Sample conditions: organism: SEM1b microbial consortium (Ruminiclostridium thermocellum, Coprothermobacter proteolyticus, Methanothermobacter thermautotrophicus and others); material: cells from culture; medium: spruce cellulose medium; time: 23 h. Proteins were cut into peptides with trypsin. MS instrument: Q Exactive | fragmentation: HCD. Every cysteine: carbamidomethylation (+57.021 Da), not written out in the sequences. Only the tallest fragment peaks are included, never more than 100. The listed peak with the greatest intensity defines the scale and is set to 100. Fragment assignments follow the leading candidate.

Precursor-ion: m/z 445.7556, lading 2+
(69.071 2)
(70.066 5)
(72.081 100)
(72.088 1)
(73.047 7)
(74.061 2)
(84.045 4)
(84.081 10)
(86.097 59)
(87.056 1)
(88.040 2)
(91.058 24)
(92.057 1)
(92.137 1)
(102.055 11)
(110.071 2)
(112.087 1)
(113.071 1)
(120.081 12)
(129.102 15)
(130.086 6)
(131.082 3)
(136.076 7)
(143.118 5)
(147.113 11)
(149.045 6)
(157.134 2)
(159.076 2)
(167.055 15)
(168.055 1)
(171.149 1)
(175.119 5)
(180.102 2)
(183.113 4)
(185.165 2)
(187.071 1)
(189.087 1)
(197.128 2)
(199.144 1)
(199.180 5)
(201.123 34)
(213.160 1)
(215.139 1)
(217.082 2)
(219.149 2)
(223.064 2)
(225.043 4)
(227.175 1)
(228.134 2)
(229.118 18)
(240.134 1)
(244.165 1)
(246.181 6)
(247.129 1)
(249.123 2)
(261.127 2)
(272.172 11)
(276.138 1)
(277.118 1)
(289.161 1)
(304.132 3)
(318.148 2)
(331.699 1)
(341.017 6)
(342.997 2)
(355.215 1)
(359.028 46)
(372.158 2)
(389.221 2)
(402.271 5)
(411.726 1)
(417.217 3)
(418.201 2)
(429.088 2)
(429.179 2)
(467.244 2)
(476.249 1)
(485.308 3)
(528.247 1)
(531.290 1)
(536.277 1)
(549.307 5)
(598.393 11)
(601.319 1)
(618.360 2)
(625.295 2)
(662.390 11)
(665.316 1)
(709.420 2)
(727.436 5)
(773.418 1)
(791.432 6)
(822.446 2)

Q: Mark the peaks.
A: 72.081 -> Imm-V, 86.097 -> Imm-L/I, 201.123 -> a2, 229.118 -> b2, 129.102 -> y1-H2O, 102.055 -> Imm-E, 598.393 -> y6-CH4SO, 147.113 -> y1, 662.390 -> y6, 84.081 -> Imm-K-NH3, 130.086 -> y1-NH3, 791.432 -> y7, 246.181 -> y2, 549.307 -> y5, 727.436 -> y7-CH4SO, 402.271 -> y4, 84.045 -> Imm-E-H2O, 485.308 -> y5-CH4SO, 304.132 -> int(M(+15.99)GV), 417.217 -> int(IM(+15.99)GV), 261.127 -> int(IM(+15.99)), 318.148 -> int(IM(+15.99)G), 199.144 -> int(VV), 773.418 -> y7-H2O, 331.699 -> y6²⁺, 171.149 -> int(VV-CO), 528.247 -> b5-H2O

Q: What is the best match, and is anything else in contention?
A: VEIM(+15.99)GVVK [0.99]

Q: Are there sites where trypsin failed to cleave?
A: No site was missed.

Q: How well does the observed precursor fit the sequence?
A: A theoretical m/z of 445.7544 puts the error at +2.6 ppm.

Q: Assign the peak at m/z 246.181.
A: The peak at m/z 246.181 comes from y2, that is, the last 2 residues (VK), charge 1+.

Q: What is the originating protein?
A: Alanine racemase (Cthe_2697, A3DIW7, Acetivibrio thermocellus), residues 34 to 41.